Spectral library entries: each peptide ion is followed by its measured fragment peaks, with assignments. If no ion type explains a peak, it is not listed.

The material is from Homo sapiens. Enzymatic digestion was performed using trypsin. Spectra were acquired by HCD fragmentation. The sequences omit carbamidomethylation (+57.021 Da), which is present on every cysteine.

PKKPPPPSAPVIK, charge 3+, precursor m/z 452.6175
129.102 / 722 (y1-H2O)
130.086 / 202 (y1-NH3)
147.112 / 304 (y1)
226.154 / 258 (b2)
274.681 / 517 (b5^2+)
323.207 / 628 (b6^2+)
353.180 / 185 (internal-PPSA)
404.753 / 141 (y8^2+)
456.316 / 262 (y4)
490.285 / 227 (b10-H2O^2+)
527.354 / 76 (y5)
548.357 / 350 (b5)
565.851 / 114 (y11^2+)
614.385 / 290 (y6)
711.439 / 999 (y7)
808.487 / 311 (y8)
Confidence: 99%

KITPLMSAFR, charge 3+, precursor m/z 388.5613
120.082 / 185 (immonium F)
131.083 / 45 (internal-SA-CO)
158.094 / 39 (y1-NH3)
159.079 / 37 (internal-SA)
171.114 / 23 (internal-TP-CO)
175.120 / 286 (y1)
183.151 / 48 (internal-PL-CO)
199.110 / 29 (internal-TP)
211.146 / 83 (internal-PL)
240.632 / 29 (y4^2+)
242.189 / 24 (b2)
294.184 / 27 (internal-ITP-H2O)
305.164 / 125 (y2-NH3)
312.194 / 43 (internal-ITP)
322.191 / 205 (y2)
325.230 / 31 (b3-H2O)
342.189 / 24 (internal-PLM)
343.237 / 212 (b3)
376.201 / 25 (y3-NH3)
393.228 / 198 (y3)
422.277 / 51 (b4-H2O)
440.290 / 172 (b4)
463.237 / 34 (y4-NH3)
480.261 / 999 (y4)
525.382 / 114 (a5)
535.366 / 115 (b5-H2O)
553.375 / 357 (b5)
593.293 / 165 (y5-H2O)
611.302 / 499 (y5)
Confidence: 99%

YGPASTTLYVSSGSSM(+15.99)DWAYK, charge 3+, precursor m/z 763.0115
129.102 / 44 (y1-H2O)
130.086 / 134 (y1-NH3)
136.076 / 999 (immonium Y)
147.076 / 40 (y2-NH3^2+)
147.113 / 195 (y1)
159.091 / 42 (immonium W)
169.097 / 33 (internal-PA)
187.107 / 38 (internal-VS)
221.092 / 44 (b2)
226.120 / 34 (internal-GPA)
235.145 / 62 (internal-YV-CO)
263.139 / 35 (internal-YV)
310.176 / 257 (y2)
313.150 / 36 (internal-GPAS)
318.144 / 45 (b3)
361.188 / 65 (a4)
378.201 / 35 (internal-TLY)
381.213 / 181 (y3)
389.180 / 59 (b4)
493.209 / 43 (y8-H2O^2+)
565.235 / 36 (y10-H2O^2+)
565.742 / 42 (y10-H2O^2+ 13C)
567.292 / 205 (y4)
660.300 / 115 (b7-H2O)
678.308 / 39 (b7)
682.319 / 179 (y5)
765.352 / 51 (y6-CH4SO)
773.389 / 211 (b8-H2O)
791.391 / 260 (b8)
829.360 / 52 (y6)
916.387 / 157 (y7)
936.446 / 143 (b9-H2O)
954.456 / 229 (b9)
996.443 / 164 (y9-CH4SO)
1003.424 / 149 (y8)
1060.446 / 351 (y9)
1083.472 / 118 (y10-CH4SO)
1147.470 / 293 (y10)
1170.503 / 168 (y11-CH4SO)
1234.499 / 282 (y11)
1333.573 / 58 (y12)
Confidence: 99%

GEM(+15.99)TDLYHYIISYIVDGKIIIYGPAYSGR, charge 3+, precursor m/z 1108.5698
136.077 / 138 (immonium Y)
186.125 / 129 (internal-GK)
251.105 / 36 (internal-SY)
319.173 / 37 (y3)
334.110 / 44 (b3)
400.220 / 49 (internal-VDGK)
620.271 / 38 (b10^2+)
650.327 / 285 (y6)
697.898 / 124 (y13^2+)
707.351 / 751 (y7)
711.328 / 39 (b12-H2O^2+)
720.335 / 43 (b12^2+)
792.866 / 43 (b13-H2O^2+)
858.422 / 41 (b14^2+)
870.416 / 879 (y8)
963.401 / 62 (b8)
983.502 / 869 (y9)
986.541 / 67 (y18^2+)
1087.231 / 232 (precursor-CH4SO^3+)
1096.586 / 999 (y10)
1099.627 / 59 (y20^2+)
1102.581 / 160 (precursor-H2O^3+)
1105.553 / 146 (b19-H2O^2+)
1114.553 / 232 (b19^2+)
1126.458 / 68 (b9)
1171.116 / 116 (b20^2+)
1181.161 / 177 (y21^2+)
1209.668 / 516 (y11)
1239.540 / 194 (b10)
1249.689 / 158 (y22^2+)
1288.634 / 59 (b11-CH4SO)
1331.224 / 125 (y23^2+)
1337.768 / 58 (y12)
1352.631 / 170 (b11)
1387.751 / 49 (y24^2+)
1394.793 / 173 (y13)
1509.821 / 172 (y14)
1814.894 / 48 (b15)
Confidence: 99%

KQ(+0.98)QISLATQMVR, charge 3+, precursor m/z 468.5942
175.119 / 628 (y1)
257.161 / 141 (y2-NH3)
258.142 / 139 (b2)
274.188 / 291 (y2)
344.185 / 246 (y6-H2O^2+)
405.228 / 705 (y3)
462.593 / 136 (precursor-H2O^3+)
499.288 / 145 (b4)
516.260 / 297 (y4-NH3)
533.288 / 792 (y4)
568.309 / 368 (b5-H2O)
586.320 / 426 (b5)
634.335 / 999 (y5)
687.362 / 422 (y6-H2O)
699.406 / 534 (b6)
705.372 / 558 (y6)
770.449 / 188 (b7)
887.477 / 173 (y8-H2O)
Confidence: 85%
Close rivals: KQQ(+0.98)ISLATQMVR (prob. 15%)